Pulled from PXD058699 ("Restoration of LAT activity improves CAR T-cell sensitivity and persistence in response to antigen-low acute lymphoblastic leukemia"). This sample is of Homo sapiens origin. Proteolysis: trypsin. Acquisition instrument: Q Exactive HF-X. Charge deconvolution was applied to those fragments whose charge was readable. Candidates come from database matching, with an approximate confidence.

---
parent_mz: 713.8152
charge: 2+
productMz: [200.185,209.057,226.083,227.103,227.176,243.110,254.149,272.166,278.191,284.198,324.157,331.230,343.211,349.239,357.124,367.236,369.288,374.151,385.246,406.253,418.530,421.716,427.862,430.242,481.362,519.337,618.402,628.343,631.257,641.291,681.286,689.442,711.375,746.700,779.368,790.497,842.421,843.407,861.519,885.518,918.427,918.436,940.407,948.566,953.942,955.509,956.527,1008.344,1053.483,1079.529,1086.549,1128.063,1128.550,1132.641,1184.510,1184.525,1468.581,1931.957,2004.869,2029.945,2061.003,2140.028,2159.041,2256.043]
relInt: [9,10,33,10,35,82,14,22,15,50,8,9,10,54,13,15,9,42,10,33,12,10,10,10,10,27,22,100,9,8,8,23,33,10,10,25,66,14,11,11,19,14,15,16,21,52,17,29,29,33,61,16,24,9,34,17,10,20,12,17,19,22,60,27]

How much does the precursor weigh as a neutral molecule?
1425.616 Da, from (m/z − 1.00728) × 2.

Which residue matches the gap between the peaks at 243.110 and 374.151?
Spacing 131.041 -> methionine (M), residue mass 131.040.

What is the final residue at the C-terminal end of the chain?
Arginine, symbol R.

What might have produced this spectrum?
{"NQMLMT(ph)PTSAPR": "confident"}

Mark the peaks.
[(226.083, "b2-NH3"), (243.110, "b2"), (343.211, "y3"), (357.124, "b3-NH3"), (374.151, "b3"), (421.716, "y8-H3PO4++"), (430.242, "y4"), (628.343, "y6"), (711.375, "y7-H3PO4"), (842.421, "y8-H3PO4"), (940.407, "y8"), (955.509, "y9-H3PO4"), (1053.483, "y9"), (1086.549, "y10-H3PO4"), (1184.525, "y10")]

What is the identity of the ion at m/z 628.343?
The identity of the m/z 628.343 peak is y6: the last 6 residues (PTSAPR), charge 1+.

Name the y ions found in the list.
y3, y4, y6, y8, y9 and y10.

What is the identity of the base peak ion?
m/z 628.343 = y6; the last 6 residues (PTSAPR), charge 1+.